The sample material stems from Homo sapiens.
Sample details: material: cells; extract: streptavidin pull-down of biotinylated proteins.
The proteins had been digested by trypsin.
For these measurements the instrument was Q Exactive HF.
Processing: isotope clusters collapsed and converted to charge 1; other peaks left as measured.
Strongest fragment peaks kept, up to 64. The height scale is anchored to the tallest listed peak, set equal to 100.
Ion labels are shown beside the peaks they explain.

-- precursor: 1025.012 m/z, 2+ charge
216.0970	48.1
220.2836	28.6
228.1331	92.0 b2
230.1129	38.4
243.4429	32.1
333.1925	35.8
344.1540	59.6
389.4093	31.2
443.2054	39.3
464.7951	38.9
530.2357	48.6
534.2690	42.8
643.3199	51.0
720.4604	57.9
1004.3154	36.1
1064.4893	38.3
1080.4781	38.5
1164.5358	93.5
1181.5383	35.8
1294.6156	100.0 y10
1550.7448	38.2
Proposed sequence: INAQQLSHVNYRADYEK
Chance of being right: 60%
Neutral mass: 2048.009 Da